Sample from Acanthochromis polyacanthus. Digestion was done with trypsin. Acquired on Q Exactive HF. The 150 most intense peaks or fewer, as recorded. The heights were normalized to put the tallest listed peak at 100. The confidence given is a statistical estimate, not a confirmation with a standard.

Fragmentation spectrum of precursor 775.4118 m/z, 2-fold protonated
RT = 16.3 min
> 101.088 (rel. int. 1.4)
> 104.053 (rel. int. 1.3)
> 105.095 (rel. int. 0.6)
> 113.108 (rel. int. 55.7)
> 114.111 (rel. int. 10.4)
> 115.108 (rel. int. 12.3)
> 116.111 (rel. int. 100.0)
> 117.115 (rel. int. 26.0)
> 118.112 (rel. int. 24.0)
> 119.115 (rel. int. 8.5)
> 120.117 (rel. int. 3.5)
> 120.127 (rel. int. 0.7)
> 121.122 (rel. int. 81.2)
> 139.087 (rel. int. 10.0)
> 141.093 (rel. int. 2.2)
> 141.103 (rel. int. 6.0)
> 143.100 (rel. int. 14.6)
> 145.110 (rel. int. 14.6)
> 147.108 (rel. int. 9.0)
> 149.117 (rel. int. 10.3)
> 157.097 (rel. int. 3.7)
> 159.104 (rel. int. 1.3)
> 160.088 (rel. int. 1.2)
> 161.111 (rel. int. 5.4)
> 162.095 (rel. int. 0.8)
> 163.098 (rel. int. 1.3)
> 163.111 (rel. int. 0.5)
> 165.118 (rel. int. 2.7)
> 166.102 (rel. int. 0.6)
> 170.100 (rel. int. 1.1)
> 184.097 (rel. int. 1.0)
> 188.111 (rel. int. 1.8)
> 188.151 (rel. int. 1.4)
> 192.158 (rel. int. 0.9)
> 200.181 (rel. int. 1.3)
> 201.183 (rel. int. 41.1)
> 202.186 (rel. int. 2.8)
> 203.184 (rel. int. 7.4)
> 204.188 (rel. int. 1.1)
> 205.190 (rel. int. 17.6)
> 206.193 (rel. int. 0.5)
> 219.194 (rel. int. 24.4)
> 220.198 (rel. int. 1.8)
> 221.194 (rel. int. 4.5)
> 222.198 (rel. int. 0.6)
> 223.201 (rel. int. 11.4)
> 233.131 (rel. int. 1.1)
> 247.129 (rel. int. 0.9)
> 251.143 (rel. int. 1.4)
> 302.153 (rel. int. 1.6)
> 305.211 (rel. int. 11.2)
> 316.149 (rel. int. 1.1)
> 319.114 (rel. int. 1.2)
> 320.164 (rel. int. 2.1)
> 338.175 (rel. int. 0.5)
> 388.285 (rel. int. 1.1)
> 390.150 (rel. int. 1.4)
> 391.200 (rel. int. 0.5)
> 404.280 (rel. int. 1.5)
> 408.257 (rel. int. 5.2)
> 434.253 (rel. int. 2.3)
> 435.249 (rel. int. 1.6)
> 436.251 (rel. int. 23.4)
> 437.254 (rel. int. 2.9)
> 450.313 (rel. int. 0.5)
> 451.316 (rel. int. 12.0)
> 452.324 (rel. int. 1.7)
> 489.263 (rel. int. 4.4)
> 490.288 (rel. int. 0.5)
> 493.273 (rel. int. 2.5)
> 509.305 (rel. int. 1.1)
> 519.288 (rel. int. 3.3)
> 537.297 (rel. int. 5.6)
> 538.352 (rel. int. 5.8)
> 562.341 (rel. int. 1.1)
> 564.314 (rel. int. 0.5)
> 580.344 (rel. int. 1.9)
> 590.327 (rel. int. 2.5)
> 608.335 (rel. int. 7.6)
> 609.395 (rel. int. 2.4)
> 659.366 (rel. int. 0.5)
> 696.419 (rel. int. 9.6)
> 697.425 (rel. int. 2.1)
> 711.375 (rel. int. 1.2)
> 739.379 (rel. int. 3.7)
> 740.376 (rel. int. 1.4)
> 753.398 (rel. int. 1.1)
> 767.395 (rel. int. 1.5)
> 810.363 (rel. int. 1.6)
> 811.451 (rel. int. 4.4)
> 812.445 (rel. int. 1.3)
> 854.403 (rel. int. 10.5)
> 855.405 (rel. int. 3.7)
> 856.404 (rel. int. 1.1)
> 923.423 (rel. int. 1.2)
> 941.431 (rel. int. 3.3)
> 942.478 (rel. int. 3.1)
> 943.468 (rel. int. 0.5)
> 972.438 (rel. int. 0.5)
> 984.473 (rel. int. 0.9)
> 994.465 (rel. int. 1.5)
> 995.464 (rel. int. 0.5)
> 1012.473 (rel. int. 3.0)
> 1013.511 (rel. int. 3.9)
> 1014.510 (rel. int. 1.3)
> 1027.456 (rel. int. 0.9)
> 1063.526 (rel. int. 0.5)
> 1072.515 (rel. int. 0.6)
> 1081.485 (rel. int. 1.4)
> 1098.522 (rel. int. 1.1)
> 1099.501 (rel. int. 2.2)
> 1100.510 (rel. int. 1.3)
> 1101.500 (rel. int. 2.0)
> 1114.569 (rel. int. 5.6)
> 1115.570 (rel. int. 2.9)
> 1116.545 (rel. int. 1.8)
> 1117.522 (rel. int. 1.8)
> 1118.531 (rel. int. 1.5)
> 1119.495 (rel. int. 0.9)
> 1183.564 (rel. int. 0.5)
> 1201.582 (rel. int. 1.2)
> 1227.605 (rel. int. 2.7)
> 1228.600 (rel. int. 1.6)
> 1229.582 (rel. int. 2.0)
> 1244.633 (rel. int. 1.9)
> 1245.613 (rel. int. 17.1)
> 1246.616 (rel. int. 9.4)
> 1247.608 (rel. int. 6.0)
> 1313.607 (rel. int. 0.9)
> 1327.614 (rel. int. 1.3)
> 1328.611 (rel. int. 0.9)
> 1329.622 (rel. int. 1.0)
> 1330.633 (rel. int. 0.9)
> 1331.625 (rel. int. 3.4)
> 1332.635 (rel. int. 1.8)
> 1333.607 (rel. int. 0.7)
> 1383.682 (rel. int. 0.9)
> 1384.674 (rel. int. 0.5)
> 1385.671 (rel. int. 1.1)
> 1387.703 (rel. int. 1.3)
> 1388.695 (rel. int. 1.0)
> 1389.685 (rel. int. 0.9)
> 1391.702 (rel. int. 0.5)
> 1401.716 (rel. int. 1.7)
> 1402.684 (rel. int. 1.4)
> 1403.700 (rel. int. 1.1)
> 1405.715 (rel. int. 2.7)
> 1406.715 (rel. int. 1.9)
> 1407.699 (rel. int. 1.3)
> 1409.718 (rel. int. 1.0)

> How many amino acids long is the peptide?
Residues: 9.

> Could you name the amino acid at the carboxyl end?
K, that is, lysine.

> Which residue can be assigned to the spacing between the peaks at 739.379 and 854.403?
Observed difference: 115.024. Matching residue: aspartate (D). Residue mass: 115.027.

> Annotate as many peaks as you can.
[(104.053, "Imm-M"), (113.108, "reporter ion"), (114.111, "reporter ion"), (115.108, "reporter ion"), (116.111, "reporter ion"), (117.115, "reporter ion"), (118.112, "reporter ion"), (119.115, "reporter ion"), (120.117, "reporter ion"), (121.122, "reporter ion"), (305.211, "cleaved tag"), (408.257, "a1"), (436.251, "b1"), (437.254, "b1 13C"), (451.316, "y1"), (452.324, "y1 13C"), (509.305, "a2"), (519.288, "b2-18"), (537.297, "b2"), (538.352, "y2"), (580.344, "a3"), (590.327, "b3-18"), (608.335, "b3"), (609.395, "y3"), (696.419, "y4"), (697.425, "y4 13C"), (739.379, "b4"), (740.376, "b4 13C"), (811.451, "y5"), (854.403, "b5"), (855.405, "b5 13C"), (856.404, "b5 13C2"), (923.423, "b6-18"), (941.431, "b6"), (942.478, "y6"), (984.473, "a7"), (994.465, "b7-18"), (995.464, "b7-18 13C"), (1012.473, "b7"), (1013.511, "y7"), (1014.510, "y7 13C"), (1081.485, "b8-18"), (1099.501, "b8"), (1100.510, "b8 13C"), (1114.569, "y8"), (1115.570, "y8 13C")]

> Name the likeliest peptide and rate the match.
(+304.21)-MTAMDSASK(+304.21)
Conf.: 99%

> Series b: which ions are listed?
b1, b2, b3, b4, b5, b6, b7 and b8.

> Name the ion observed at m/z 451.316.
The ion at m/z 451.316 is y1, corresponding to the last residue (K), charge 1+.

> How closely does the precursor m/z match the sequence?
By calculation the m/z is 775.4123, which means an error of -0.7 ppm.